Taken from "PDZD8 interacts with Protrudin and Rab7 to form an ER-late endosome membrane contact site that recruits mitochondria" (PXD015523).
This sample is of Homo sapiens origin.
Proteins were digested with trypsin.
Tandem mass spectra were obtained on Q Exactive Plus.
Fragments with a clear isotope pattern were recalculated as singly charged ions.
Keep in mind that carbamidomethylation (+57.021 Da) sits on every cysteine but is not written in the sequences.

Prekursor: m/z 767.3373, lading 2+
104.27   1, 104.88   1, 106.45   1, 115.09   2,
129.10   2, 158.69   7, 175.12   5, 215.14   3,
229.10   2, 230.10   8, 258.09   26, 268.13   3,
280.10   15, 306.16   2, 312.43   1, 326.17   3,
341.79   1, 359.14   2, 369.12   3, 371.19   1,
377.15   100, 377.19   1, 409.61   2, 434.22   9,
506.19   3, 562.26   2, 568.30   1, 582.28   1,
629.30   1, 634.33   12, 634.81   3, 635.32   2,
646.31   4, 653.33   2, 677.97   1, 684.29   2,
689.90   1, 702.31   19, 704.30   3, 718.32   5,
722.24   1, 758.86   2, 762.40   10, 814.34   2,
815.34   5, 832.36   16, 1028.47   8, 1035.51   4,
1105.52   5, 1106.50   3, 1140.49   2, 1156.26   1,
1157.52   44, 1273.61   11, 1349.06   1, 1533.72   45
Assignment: NKNTMN(deam)GAPVEPCT, more likely than not; or NKN(deam)TMNGAPVEPCT, less likely; or N(deam)KNTMNGAPVEPCT, less likely
Too few site-determining ions to place the modification firmly.
Protein match: C2 domain-containing protein 2 (C2CD2, Q9Y426); Protein positions: 683-696; Species: Homo sapiens
Identified fragments, taking the likeliest candidate: 230.10 is int PC-CO, 258.09 is int PC, 280.10 is y2+, 326.17 is int PVE, 359.14 is y3-H2O+, 377.15 is y3+, 506.19 is y4+, 702.31 is y6+, 704.30 is b6+, 815.34 is b8-NH3+, 832.36 is b8+, 1140.49 is b11-NH3+, 1157.52 is b11+